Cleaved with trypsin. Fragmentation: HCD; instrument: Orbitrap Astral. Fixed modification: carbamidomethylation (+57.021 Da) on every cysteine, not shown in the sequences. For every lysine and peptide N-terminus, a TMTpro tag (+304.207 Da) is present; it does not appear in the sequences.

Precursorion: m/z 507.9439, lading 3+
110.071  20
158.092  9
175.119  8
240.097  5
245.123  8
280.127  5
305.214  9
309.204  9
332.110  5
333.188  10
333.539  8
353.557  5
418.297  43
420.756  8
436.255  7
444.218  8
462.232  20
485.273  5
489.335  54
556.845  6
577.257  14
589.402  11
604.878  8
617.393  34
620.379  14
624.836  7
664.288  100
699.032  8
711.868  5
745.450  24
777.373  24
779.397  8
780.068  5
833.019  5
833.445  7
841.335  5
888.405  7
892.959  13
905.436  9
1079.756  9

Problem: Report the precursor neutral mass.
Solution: 1520.810 Da, calculated as (m/z − 1.00728) × 3.

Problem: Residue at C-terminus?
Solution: Arginine (R)

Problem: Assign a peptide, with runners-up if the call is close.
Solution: LAQQISDEASR - 99%

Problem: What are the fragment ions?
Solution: y6 at 664.29; b2 at 489.34; b1 at 418.30; b3 at 617.39; b4 at 745.45; y7 at 777.37; y4 at 462.23; y5 at 577.26; a3 at 589.40; y3 at 333.19; cleaved tag at 305.21; y8 at 905.44; y1-NH3 at 158.09; y4-H2O at 444.22; y1 at 175.12; y2-NH3 at 245.12; y8-NH3 at 888.41; int. SDE at 332.11; y5-H2O²⁺ at 280.13

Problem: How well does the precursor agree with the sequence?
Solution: Theoretical m/z = 507.9446, thus error = -1.3 ppm.

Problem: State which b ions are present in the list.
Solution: b1, b2, b3 and b4.

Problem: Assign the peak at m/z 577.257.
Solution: That peak, m/z 577.257, is y5: the last 5 residues (DEASR), charge 1+.

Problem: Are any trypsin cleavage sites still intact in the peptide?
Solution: There are none.